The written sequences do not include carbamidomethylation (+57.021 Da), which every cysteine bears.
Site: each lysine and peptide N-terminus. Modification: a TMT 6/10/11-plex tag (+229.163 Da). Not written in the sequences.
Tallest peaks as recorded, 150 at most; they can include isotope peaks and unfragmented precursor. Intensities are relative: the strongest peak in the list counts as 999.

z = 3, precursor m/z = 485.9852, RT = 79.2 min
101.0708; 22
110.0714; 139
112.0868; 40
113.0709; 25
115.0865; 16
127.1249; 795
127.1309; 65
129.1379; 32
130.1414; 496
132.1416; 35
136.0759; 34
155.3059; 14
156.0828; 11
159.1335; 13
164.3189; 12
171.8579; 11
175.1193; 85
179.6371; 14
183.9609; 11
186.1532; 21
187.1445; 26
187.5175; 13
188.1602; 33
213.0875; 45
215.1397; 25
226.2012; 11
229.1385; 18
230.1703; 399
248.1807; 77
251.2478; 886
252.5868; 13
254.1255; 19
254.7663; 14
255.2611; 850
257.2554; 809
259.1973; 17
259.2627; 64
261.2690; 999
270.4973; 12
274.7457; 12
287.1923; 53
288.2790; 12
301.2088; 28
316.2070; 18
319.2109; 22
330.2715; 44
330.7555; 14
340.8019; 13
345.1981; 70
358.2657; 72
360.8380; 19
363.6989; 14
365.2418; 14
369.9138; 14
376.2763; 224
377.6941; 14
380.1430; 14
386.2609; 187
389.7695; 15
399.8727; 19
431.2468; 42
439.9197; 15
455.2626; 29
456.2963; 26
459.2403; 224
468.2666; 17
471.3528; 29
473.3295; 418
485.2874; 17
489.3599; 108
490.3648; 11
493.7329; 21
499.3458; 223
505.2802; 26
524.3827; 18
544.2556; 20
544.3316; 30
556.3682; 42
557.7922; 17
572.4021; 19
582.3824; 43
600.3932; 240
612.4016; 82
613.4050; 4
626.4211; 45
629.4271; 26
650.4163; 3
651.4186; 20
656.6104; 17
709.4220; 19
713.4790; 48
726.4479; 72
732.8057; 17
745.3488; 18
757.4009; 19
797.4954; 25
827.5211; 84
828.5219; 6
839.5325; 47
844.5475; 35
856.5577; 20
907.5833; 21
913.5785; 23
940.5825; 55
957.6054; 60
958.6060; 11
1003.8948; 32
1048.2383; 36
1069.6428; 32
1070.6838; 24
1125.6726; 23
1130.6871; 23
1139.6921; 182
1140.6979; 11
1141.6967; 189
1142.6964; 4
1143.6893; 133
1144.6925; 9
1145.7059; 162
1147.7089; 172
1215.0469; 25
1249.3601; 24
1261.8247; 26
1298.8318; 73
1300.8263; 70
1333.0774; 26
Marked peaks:
- y1, 376.28
- y2, 473.33
- y3, 629.43
- y5, 856.56
- y6, 957.61
- y7, 1070.68
- b1, 287.19
- b2, 386.26
- b3, 499.35
- b4, 600.39
- b5, 713.48
- b6, 827.52
- y3-NH3, 612.40
- y4-NH3, 726.45
- y5-NH3, 839.53
- y6-NH3, 940.58
- b4-H2O, 582.38
- a1, 259.20
- a2, 358.27
- a3, 471.35
- a4, 572.40
- internal TLNR, 485.29
- imm. R-NH3, 112.09
- whole tag, 230.17
- reporter, 127.12
- reporter, 127.13
- reporter, 129.14
- reporter, 130.14
- y3-NH3 isotope, 613.41
- b6 isotope, 828.52
- y6 isotope, 958.61
Potential peptides:
1) GVITLNRPK (confidence 99%)
Modifications: only the fixed ones; Precursor mass error: -0.1 ppm; Bond coverage: 8 of 8; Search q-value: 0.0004; Protein: 3-hydroxyisobutyryl-CoA hydrolase, mitochondrial (MGAL_10B003007, A0A8B6DLS0); Location: 50-58; Organism: Mytilus galloprovincialis; Neutral mass: 1454.934 Da

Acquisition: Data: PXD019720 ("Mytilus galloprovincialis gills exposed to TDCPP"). The sample was obtained from Mytilus galloprovincialis. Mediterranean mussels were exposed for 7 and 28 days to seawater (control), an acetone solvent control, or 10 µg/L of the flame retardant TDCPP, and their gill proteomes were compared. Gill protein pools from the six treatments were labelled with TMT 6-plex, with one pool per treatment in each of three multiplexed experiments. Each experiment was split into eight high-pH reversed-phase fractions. The peptides come from proteins digested with trypsin. Instrument for these spectra: LTQ Orbitrap Elite.